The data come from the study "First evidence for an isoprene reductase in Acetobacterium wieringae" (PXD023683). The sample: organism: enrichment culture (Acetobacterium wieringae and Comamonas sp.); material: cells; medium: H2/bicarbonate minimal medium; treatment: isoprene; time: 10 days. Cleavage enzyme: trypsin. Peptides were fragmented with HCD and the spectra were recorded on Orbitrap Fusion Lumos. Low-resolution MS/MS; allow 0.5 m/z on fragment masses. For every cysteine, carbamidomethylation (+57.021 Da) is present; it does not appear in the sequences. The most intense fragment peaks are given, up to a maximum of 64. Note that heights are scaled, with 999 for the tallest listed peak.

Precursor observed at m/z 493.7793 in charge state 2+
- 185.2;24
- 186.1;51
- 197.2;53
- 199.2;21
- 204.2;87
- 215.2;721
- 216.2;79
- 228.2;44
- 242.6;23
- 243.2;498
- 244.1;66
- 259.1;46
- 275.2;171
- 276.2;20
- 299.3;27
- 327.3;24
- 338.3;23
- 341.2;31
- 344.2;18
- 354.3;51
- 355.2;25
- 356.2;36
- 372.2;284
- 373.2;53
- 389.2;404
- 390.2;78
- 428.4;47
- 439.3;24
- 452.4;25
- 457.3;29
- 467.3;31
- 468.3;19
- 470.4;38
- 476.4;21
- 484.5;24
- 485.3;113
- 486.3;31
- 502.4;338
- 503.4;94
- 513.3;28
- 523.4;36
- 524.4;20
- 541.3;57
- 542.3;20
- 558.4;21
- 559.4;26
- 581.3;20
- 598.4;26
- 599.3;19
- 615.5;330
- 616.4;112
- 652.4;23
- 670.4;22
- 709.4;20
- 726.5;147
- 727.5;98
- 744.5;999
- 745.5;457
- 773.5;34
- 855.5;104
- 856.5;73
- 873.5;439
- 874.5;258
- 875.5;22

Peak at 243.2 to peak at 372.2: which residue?
Spacing 129.0 -> glutamate (E), residue mass 129.0.

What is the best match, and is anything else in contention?
LEELINAGK [99%]

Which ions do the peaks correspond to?
y7 (744.5) | a2 (215.2) | b2 (243.2) | y7 isotope (745.5) | y8 (873.5) | y4 (389.2) | y5 (502.4) | y6 (615.5) | b3 (372.2) | y8 isotope (874.5) | y3 (275.2) | y7-H2O (726.5) | y6 isotope (616.4) | y8-H2O (855.5) | y5 isotope (503.4) | y2 (204.2) | y4 isotope (390.2) | b3 isotope (373.2) | b3-H2O (354.3) | y2-H2O (186.1) | b4-H2O (467.3) | a4 (457.3) | a3 (344.2)

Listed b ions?
b2 and b3.

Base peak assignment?
m/z 744.5, ion y7, the last 7 residues (ELINAGK), charge 1+.

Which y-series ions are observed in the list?
y2, y3, y4, y5, y6, y7 and y8.

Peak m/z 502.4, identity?
It is y5 at m/z 502.4: the last 5 residues (INAGK), charge 1+.